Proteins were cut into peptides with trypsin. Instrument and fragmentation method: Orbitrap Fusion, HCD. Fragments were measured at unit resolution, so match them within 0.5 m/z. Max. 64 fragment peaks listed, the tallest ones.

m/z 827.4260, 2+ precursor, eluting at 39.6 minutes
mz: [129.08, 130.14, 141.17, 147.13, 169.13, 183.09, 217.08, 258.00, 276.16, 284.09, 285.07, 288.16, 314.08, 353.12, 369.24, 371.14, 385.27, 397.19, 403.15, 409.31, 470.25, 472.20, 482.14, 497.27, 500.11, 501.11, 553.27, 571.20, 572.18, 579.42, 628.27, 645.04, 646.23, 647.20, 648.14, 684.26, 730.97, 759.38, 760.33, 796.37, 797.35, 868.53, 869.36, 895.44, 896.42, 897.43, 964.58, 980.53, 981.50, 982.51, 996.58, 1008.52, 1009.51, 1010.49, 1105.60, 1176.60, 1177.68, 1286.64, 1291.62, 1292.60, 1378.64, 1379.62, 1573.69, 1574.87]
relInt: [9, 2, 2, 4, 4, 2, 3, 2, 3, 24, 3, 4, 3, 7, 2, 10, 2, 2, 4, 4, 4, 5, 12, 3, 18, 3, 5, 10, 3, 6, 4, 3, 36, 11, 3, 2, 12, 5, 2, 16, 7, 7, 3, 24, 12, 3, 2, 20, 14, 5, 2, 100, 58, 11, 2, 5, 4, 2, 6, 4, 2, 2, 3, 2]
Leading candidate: RIVQSPDVIPADSEAG
Posterior probability: 99%
PTMs: none
Molecular formula: C70H116N20O26
Explained intensity: 62%
Bonds covered: 10 of 15
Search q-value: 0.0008
Peptide ends: one end was not made by the enzyme
Peak identities: a1 (129.08), y2 (147.13), y3 (276.16), b3 (369.24), b4 (497.27), b10 2+ (553.27), y7-H2O (628.27), y7 (646.23), y7 M+1 (647.20), y8 (759.38), y8 M+1 (760.33), b7 (796.37), b7 M+1 (797.35), b8 (895.44), b8 M+1 (896.42), a9 (980.53), b9 (1008.52), b9 M+1 (1009.51), b10 (1105.60), b11 (1176.60), b11 M+1 (1177.68), b12 (1291.62), b12 M+1 (1292.60), b13 (1378.64)